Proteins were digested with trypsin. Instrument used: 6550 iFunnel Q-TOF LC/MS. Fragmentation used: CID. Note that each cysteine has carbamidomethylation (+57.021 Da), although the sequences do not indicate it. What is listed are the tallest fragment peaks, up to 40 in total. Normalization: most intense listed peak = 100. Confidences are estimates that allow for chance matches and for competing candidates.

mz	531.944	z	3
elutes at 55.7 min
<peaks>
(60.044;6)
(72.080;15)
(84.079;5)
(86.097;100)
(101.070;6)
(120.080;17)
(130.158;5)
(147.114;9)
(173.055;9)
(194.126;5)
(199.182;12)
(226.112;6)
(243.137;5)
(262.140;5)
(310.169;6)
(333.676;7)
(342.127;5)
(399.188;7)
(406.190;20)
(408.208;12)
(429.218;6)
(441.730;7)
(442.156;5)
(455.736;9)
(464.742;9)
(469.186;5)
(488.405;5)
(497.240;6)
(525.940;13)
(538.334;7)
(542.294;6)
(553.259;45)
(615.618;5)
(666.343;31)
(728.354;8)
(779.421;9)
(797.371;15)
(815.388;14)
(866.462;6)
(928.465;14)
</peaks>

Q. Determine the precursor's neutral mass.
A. Mass (neutral) 1592.810 Da, computed as (m/z − 1.00728) × 3.

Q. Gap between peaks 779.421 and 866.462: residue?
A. For a gap of 87.041, the match is serine (S), with residue mass 87.032.

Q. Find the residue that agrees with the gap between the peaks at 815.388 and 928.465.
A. Gap: 113.077 | Match: leucine or isoleucine (L/I) | Residue mass: 113.084

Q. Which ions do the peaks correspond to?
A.
y1 147.114
y2 262.140
y4 406.190
y5 553.259
y6 666.343
y6^2+ 333.676
y7 779.421
y8 866.462
b4^2+ 243.137
b5 542.294
b7 728.354
b8 815.388
b9 928.465
b9^2+ 464.742
b8-H2O 797.371
b8-H2O^2+ 399.188
b9-H2O^2+ 455.736
parent-H2O^3+ 525.940
int GD 173.055
S immonium 60.044
K-NH3 immonium 84.079
L/I immonium 86.097
F immonium 120.080

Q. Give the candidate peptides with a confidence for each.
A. NKLEGDASLLFGSDK
Conf.: 0.99
Runners-up: none found

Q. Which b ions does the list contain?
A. b4, b5, b7, b8 and b9.

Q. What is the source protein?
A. Polygalacturonase inhibitor (L484_028061, W9SWB8, Morus notabilis), residues 225 to 239.

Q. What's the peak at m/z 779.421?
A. m/z 779.421 represents y7, namely the last 7 residues (LLFGSDK), charge 1+.